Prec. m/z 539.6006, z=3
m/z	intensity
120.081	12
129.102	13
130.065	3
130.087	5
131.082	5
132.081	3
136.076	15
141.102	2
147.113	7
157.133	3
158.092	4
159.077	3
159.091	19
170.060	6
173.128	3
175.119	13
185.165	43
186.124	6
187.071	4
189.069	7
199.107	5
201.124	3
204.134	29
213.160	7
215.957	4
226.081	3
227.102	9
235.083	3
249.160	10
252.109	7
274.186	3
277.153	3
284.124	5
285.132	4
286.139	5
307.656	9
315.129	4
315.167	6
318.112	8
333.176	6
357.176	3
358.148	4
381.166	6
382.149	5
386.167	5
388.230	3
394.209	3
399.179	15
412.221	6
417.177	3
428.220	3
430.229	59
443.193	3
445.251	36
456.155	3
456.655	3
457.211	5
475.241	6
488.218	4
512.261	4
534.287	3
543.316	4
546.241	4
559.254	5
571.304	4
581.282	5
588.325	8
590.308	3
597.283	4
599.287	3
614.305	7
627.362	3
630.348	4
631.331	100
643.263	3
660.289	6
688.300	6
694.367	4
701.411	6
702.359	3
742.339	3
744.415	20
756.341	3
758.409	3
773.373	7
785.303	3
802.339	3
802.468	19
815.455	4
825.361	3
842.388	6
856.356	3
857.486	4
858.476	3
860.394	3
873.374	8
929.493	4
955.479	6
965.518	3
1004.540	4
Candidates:
  MGEVAAENAIWGNVR [99%]
PTMs: none
Molecular formula: C69H109N21O22S
Theoretical neutral mass: 1615.7777 Da
Protein match: Dihydrolipoyl dehydrogenase (lpdA, A0AAX1K1Q3)
Position in protein: 436-450
Stretches of unproven order: M1-G2
Annotation: 175.119 -> y1 +R, 274.186 -> y2 +V, 388.230 -> y3 +N, 445.251 -> y4 +G, 631.331 -> y5 +W, 744.415 -> y6 +I, 815.455 -> y7 +A, 929.493 -> y8 +N, 189.069 -> b2 +MG, 318.112 -> b3 +E, 417.177 -> b4 +V, 488.218 -> b5 +A, 559.254 -> b6 +A, 688.300 -> b7 +E, 802.339 -> b8 +N, 873.374 -> b9 +A, 158.092 -> y1-NH3, 428.220 -> y4-NH3, 614.305 -> y5-NH3, 307.656 -> y5-NH3(2+), 856.356 -> b9-NH3, 286.139 -> int(GEV), 315.129 -> int(AEN), 357.176 -> int(GEVA), 358.148 -> int(WGN), 386.167 -> int(AAEN), 159.091 -> Imm-W
Another precursor seems to contribute: VIFNHFNLSIPEGK, 3+, precursor 538.96. Ions: 147.113 -> y1, 204.134 -> y2, 213.160 -> b2, 333.176 -> y3, 430.229 -> y4, 543.316 -> y5, 630.348 -> y6, 1004.540 -> y9

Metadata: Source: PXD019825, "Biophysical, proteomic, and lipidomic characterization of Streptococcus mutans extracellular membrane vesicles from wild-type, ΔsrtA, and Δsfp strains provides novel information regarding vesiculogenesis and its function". Sample origin: Streptococcus mutans serotype C. Experimental condition: material: cytoplasmic membrane; medium: Terleckyj defined medium; genotype: wild type. Protein digestion was performed with trypsin. The experiment used Q Exactive HF as its mass spectrometer.